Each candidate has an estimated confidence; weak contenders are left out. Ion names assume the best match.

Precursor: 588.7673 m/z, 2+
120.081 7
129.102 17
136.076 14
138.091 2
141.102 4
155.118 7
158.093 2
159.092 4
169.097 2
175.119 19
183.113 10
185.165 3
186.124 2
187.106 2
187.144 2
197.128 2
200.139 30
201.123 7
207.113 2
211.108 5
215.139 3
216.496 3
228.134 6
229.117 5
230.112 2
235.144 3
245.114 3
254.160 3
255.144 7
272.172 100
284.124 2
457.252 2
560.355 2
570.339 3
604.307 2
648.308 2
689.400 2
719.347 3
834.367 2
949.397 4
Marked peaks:
y1+ +R: 175.119
y2+ +P: 272.172
y5+ +NFD: 648.308
y6+ +A: 719.347
y7+ +D: 834.367
y8+ +D: 949.397
b2+ +NL: 228.134
y1-NH3+: 158.093
y2-H2O+: 254.160
y2-NH3+: 255.144
b2-NH3+: 211.108
a2+: 200.139
int. LD-CO: 201.123
int. LD: 229.117
imm. F: 120.081
Best match: NLDDANFDPR
Est. probability: 0.99
Competing matches: -
Modifications: none | Backbone bonds with an ion: 6 of 9 | Observed mass: 1175.520 Da | Order not shown by the fragments: N1-L2, N6-D8

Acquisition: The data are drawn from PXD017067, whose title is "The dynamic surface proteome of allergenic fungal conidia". Sample conditions: organism: Alternaria alternata; material: resting conidia. The digestion used trypsin. Note that the instrument was Q Exactive.